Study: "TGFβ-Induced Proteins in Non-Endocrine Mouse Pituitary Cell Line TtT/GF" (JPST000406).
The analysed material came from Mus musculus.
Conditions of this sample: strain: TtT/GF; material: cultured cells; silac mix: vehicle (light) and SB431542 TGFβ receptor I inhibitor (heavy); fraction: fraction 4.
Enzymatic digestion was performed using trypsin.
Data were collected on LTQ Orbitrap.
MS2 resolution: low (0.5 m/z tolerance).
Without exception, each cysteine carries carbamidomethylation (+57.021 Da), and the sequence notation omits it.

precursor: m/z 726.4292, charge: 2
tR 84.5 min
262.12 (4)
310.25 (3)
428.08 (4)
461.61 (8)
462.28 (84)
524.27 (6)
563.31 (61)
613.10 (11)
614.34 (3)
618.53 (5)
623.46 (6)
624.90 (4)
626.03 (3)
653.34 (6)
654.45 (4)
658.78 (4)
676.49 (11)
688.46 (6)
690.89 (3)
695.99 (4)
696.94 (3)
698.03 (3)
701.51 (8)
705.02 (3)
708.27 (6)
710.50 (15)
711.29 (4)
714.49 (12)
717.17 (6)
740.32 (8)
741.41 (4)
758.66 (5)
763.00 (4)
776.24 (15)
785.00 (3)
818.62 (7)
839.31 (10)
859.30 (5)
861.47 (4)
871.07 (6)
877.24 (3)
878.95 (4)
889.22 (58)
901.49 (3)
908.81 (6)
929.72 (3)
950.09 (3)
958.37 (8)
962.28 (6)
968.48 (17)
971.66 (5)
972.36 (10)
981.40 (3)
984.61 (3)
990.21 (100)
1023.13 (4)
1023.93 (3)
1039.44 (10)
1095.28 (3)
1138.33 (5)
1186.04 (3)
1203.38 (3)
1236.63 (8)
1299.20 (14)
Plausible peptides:
1) ALEVAEYLTPVLK[Label:13C(6)]	0.99
PTMs: a heavy SILAC label on K13
Calculated mass: 1450.8379 Da
Precursor error: +4.1 ppm
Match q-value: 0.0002
Fragment matches: y4+ at 462.28; y5+ at 563.31; b6+ at 613.10; y6+ at 676.49; y12++ at 690.89; b7+ at 776.24; y7+ at 839.31; b8+ at 889.22; y8+ at 968.48; b9-H2O+ at 972.36; b9+ at 990.21; y9+ at 1039.44